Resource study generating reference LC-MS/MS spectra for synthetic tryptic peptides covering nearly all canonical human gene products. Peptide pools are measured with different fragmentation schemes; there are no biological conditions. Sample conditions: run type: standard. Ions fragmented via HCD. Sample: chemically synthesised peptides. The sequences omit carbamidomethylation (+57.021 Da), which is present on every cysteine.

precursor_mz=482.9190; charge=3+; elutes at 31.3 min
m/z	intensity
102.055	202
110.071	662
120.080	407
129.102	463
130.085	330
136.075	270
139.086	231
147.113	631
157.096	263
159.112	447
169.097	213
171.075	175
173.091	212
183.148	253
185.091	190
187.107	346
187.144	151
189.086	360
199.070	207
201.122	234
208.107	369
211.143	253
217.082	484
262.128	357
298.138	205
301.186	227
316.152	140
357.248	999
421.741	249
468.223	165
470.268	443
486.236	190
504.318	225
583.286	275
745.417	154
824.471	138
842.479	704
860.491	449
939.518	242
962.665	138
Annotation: 102.055 [E immonium] | 120.080 [F immonium] | 129.102 [y1-H2O] | 130.085 [y1-NH3] | 147.113 [y1] | 157.096 [int. SP-CO] | 159.112 [a2] | 169.097 [b2-H2O] | 183.148 [int. PL-CO] | 185.091 [int. SP] | 187.107 [b2] | 189.086 [int. SE-CO] | 199.070 [int. SE-H2O] | 211.143 [int. PL] | 217.082 [int. SE] | 298.138 [b3-H2O] | 316.152 [b3] | 357.248 [y3] | 421.741 [y8-H2O^2] | 470.268 [y9-H2O^2] | 504.318 [y4] | 745.417 [y7-H2O] | 842.479 [y8-H2O] | 860.491 [y8] | 939.518 [y9-H2O]
Candidates, best first:
#1 VSESSPPGTTFPLK (prob. 90%)
Precursor error: -3.5 ppm
Bond coverage: 6 of 13
Precursor neutral mass: 1445.735 Da
Stretches of unproven order: V1-S2, S4-P6, P7-T10, P12-L13